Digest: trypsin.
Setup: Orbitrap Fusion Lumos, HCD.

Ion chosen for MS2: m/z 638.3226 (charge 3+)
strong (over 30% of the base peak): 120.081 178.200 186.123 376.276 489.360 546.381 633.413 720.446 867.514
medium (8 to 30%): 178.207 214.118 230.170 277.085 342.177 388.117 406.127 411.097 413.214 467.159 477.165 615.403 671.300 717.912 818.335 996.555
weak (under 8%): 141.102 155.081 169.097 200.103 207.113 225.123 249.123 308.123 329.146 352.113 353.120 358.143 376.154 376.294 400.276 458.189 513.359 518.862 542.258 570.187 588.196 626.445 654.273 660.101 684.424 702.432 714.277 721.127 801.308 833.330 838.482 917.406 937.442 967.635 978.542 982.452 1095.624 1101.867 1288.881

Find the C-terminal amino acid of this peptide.
K = lysine.

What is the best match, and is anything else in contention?
NVQAEEM[Oxidation]VEFSSGLK[TMT6plex]
Est. probability: 99%
Close rivals: none in contention

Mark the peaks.
* 120.08 = Imm-F
* 186.12 = a2
* 200.10 = int. QA
* 214.12 = b2
* 230.17 = whole tag
* 277.09 = int. EM[Oxidation]
* 329.15 = int. QAE
* 342.18 = b3
* 358.14 = int. EM[Oxidation]V-H2O
* 376.15 = int. EM[Oxidation]V
* 376.28 = y1
* 388.12 = int. EEM[Oxidation]-H2O
* 406.13 = int. EEM[Oxidation]
* 413.21 = b4
* 458.19 = int. QAEE
* 477.17 = int. AEEM[Oxidation]
* 489.36 = y2
* 542.26 = b5
* 546.38 = y3
* 615.40 = y4-H2O
* 633.41 = y4
* 654.27 = b6-NH3
* 671.30 = b6
* 702.43 = y5-H2O
* 720.45 = y5
* 801.31 = b7-NH3
* 818.34 = b7
* 867.51 = y6
* 917.41 = b8
* 978.54 = y7-H2O
* 982.45 = b9-CH4SO
* 996.56 = y7
* 1095.62 = y8

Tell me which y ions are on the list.
y1, y2, y3, y4, y5, y6, y7 and y8.